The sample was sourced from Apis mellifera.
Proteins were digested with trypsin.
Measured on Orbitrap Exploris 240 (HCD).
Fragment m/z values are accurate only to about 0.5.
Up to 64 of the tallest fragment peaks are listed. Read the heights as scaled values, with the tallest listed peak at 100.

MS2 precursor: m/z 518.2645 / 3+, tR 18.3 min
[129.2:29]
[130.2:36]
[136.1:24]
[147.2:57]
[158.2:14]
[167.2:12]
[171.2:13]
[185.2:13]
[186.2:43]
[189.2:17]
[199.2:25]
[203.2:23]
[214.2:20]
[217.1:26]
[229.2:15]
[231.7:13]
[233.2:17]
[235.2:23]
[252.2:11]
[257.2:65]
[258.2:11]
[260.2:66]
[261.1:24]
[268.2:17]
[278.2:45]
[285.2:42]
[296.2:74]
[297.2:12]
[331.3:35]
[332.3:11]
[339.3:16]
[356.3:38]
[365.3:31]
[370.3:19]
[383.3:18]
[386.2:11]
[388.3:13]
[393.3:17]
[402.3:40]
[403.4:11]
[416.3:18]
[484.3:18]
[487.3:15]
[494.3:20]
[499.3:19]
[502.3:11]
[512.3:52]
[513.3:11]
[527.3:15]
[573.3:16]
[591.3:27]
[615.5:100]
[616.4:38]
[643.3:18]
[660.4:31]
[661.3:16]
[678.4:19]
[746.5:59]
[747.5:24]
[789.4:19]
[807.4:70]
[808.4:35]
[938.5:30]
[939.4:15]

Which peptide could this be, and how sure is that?
ASHPPTSEMVNAAIK
ID confidence: 99%
Alternative assignments: none

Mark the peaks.
615.5 = y6, 296.2 = b3 or b6++, 807.4 = b8, 260.2 = y2, 746.5 = y7, 147.2 = y1, 512.3 = parent-H2O+++, 278.2 = b3-H2O, 402.3 = y4, 616.4 = y6 13C, 331.3 = y3, 808.4 = b8 13C, 938.5 = b9, 129.2 = y1-H2O, 591.3 = b6, 747.5 = y7 13C, 678.4 = b7, 789.4 = b8-H2O, 499.3 = y5-NH3, 393.3 = b4, 268.2 = a3, 573.3 = b6-H2O, 939.4 = b9 13C, 403.4 = y4 13C

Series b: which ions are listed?
b4, b6, b7, b8 and b9.

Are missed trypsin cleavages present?
Missed sites: 0.